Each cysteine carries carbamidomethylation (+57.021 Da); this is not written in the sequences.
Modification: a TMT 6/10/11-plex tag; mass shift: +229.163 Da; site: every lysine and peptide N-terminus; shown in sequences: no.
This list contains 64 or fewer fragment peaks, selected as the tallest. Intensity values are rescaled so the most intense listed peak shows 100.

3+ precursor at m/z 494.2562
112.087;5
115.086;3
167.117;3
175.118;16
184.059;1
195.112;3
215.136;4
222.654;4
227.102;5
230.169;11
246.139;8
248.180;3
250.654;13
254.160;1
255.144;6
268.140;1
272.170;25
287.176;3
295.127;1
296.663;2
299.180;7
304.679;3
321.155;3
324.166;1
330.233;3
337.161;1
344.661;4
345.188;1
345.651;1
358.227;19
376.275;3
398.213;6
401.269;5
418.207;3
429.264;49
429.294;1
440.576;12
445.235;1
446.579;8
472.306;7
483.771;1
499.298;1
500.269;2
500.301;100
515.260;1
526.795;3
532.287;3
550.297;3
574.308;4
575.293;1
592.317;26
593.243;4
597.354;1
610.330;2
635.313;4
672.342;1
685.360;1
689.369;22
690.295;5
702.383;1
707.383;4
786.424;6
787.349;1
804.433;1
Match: QAAPPPPPGS(+79.97)PR
Assignment confidence: almost certain
Other contenders: -
Theoretical neutral mass: 1479.7438 Da
Mass error: +2.0 ppm
Explained intensity: 72%
Cleavages seen: 9 of 11
Order not shown by the fragments: P8-S10
Interpreted peaks: 175.12: y1 | 272.17: y2 | 593.24: y5 | 690.30: y6 | 345.65: y6++ | 787.35: y7 | 358.23: b1 | 429.26: b2 | 500.30: b3 | 597.35: b4 | 254.16: y2-H2O | 255.14: y2-NH3 | 398.21: y4-H3PO4 | 592.32: y6-H3PO4 | 296.66: y6-H3PO4++ | 689.37: y7-H3PO4 | 345.19: y7-H3PO4++ | 786.42: y8-H3PO4 | 330.23: a1 | 401.27: a2 | 472.31: a3 | 167.12: internal PP-CO | 195.11: internal PP | 112.09: immonium R-NH3 | 230.17: whole tag

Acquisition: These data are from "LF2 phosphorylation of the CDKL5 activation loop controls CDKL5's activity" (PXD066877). Biological source: Chlamydomonas reinhardtii. Conditions of this sample: method: TMT 6-plex, Q Exactive Plus. Protein cleavage by trypsin. Fragmented using HCD.